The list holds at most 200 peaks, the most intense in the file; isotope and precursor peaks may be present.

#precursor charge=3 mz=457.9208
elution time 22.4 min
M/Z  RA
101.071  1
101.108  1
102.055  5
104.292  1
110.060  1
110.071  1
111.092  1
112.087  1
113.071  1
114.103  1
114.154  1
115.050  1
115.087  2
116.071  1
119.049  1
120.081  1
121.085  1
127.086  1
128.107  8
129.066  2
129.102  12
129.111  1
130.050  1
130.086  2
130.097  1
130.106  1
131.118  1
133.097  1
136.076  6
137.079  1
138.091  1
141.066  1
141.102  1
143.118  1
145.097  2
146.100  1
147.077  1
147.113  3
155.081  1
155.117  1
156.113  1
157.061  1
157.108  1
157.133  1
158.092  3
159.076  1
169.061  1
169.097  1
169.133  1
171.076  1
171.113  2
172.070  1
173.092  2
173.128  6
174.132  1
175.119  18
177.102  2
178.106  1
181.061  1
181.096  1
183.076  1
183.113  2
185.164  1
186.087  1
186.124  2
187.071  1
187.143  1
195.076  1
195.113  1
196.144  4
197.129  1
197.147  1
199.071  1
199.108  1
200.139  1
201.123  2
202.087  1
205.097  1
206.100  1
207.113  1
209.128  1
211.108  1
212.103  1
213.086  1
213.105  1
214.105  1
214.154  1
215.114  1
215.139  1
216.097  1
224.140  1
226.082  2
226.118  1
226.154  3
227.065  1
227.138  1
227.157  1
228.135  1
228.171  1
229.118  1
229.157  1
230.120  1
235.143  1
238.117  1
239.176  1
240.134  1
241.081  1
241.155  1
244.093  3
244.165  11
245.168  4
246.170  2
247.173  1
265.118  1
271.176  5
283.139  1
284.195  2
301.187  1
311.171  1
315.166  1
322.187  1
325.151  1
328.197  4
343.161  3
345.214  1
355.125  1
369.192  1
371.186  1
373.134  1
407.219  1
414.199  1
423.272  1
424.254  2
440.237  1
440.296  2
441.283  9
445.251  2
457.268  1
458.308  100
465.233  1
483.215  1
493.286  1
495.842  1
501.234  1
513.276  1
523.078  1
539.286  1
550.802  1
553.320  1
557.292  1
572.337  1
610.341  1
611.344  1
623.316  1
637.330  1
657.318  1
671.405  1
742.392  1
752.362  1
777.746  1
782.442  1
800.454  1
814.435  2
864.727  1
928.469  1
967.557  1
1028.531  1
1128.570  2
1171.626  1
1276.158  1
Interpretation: VTADGKEVNLTPK
Confidence: almost certain, 99%
Modifications: none
Monoisotopic mass: 1370.7405 Da
Precursor error: +0.0 ppm
Share of listed intensity explained: 19%
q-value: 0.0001
Source protein: Uncharacterized protein (BG04_1286, A0A0B6AH66)
Residues: 152-164
Species: Priestia megaterium
Residues whose order the peaks leave open: V1-T2, G5-K6, N9-L10
Annotated peaks:
y1 147.113
y2 244.165
y3 345.214
y5 572.337
y6 671.405
y7 800.454
y9^2+ 493.286
y10^2+ 550.802
y11 1171.626
b2 201.123
b11 1128.570
y1-H2O 129.102
y1-NH3 130.086
y2-H2O 226.154
y2-NH3 227.138
y7-H2O 782.442
y9-H2O 967.557
b2-H2O 183.113
a2 173.128
imm(K) 101.108
imm(E) 102.055
a2 isotope 174.132
y2-H2O isotope 227.157
y2 isotope 245.168

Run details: Sample origin: Priestia megaterium NBRC 15308 = ATCC 14581. Experimental condition: strain: NBRC 15308 (ATCC 14581). Enzyme used for proteolysis: trypsin. The measurements were made on Q Exactive.